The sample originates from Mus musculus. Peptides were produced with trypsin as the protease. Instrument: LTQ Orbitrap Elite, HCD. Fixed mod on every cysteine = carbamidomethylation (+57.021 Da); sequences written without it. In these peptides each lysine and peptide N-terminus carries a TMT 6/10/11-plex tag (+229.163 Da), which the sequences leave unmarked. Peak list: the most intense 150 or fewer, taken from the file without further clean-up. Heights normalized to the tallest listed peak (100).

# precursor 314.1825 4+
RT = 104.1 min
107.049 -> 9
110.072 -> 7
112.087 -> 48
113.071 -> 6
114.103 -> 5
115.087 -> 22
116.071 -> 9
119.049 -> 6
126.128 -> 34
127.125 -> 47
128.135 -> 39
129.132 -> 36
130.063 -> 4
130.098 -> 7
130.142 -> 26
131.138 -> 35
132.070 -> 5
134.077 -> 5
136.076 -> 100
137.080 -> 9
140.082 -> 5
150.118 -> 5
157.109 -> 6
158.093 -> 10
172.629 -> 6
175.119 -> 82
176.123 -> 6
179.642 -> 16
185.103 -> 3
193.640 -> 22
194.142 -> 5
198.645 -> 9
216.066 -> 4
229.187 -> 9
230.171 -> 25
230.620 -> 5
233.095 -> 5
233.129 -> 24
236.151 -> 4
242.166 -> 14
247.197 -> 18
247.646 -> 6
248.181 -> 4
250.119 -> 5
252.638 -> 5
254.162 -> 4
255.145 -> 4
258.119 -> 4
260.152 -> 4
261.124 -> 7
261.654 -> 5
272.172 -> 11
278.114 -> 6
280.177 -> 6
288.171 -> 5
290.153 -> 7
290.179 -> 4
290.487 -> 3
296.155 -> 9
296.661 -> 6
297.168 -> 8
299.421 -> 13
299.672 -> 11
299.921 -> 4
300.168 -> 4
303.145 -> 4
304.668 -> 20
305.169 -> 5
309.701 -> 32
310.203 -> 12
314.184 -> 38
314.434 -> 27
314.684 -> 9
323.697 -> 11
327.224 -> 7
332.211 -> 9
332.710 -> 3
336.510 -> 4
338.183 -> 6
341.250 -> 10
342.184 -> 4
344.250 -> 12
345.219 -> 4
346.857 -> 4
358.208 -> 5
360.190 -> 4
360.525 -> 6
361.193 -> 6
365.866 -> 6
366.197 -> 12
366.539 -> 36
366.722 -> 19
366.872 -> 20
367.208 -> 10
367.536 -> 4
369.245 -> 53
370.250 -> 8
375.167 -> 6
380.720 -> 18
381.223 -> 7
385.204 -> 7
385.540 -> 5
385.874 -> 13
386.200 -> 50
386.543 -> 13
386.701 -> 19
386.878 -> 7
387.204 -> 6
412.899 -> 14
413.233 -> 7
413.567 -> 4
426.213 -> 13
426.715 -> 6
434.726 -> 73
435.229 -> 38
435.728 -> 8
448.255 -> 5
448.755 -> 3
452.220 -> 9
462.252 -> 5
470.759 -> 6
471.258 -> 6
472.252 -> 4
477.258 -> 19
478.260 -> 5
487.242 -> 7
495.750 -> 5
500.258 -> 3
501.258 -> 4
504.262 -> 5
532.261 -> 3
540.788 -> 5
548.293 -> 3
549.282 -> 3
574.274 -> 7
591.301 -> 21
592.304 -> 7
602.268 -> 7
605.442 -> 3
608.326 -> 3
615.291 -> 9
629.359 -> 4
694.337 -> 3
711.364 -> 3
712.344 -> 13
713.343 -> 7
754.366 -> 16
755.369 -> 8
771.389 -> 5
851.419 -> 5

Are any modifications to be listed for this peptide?
No reportable modification.

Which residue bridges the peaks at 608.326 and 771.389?
Measured gap 163.063 versus residue mass 163.063: a match to tyrosine (Y).

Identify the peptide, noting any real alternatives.
RPYNYRR [0.99]

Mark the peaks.
  175.119 y1+
  247.646 y3++
  608.326 y4+
  304.668 y4++
  771.389 y5+
  386.200 y5++
  434.726 y6++
  290.153 y6+++
  193.640 b1++
  242.166 b2++
  323.697 b3++
  380.720 b4++
  462.252 b5++
  157.109 y1-H2O+
  158.093 y1-NH3+
  477.258 y3-NH3+
  591.301 y4-NH3+
  296.155 y4-NH3++
  754.366 y5-NH3+
  851.419 y6-NH3+
  426.213 y6-NH3++
  629.359 b3-NH3+
  314.184 parent++++
  233.129 int PY-CO
  250.119 int YN-CO
  261.124 int PY
  278.114 int YN
  375.167 int PYN
  694.337 int PYNYR
  112.087 imm(R-NH3)
  136.076 imm(Y)
  230.171 intact tag
  126.128 tag reporter
  127.125 tag reporter
  128.135 tag reporter
  129.132 tag reporter
  130.142 tag reporter
  131.138 tag reporter
  137.080 imm(Y) isotope
  176.123 y1+ isotope
  194.142 b1++ isotope
  290.487 y6+++ isotope
  305.169 y4++ isotope
  314.434 parent++++ isotope
  314.684 parent++++ 2nd isotope
  381.223 b4++ isotope
  386.701 y5++ isotope
  387.204 y5++ 2nd isotope
  426.715 y6-NH3++ isotope
  435.229 y6++ isotope
  435.728 y6++ 2nd isotope
  478.260 y3-NH3+ isotope
  592.304 y4-NH3+ isotope
  755.369 y5-NH3+ isotope

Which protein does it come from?
Y-box-binding protein 3 (Ybx3, Q9JKB3), residues 320 to 326 (not unique: other genes encoding it, 1).